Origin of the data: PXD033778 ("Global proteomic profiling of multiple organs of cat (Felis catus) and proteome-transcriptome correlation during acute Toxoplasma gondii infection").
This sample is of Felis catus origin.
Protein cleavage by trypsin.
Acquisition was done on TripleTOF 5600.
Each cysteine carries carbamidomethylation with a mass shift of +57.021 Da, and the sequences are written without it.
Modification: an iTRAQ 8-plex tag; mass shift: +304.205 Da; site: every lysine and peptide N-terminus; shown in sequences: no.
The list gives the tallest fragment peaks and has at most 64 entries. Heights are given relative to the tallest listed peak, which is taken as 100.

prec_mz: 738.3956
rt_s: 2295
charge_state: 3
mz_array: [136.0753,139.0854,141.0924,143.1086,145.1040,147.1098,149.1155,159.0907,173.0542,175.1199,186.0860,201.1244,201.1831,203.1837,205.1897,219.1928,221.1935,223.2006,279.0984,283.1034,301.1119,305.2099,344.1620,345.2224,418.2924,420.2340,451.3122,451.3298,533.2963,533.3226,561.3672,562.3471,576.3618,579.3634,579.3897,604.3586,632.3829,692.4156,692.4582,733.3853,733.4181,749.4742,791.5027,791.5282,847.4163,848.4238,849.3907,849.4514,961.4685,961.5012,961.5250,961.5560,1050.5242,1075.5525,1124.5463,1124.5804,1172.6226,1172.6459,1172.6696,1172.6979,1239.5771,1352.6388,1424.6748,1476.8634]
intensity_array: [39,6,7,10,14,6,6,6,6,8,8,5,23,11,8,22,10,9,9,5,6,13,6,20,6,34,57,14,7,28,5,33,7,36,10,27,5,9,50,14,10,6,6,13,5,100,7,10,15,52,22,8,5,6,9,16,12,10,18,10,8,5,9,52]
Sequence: TEGTLEDWDIAVQK (60%)
Observed mass: 2212.165 Da
Ion assignments: 451.31 is y1, 749.47 is y4, 1050.52 is b7, 561.37 is y2-18, 562.35 is y2-17, 159.09 is immonium W, 305.21 is whole tag
Apparently also in the isolation window: DLAEDLYDGQVLQK/3 at m/z 739.07, with 533.32 is b2, 604.36 is b3, 692.46 is y3, 791.53 is y4, 1124.58 is b7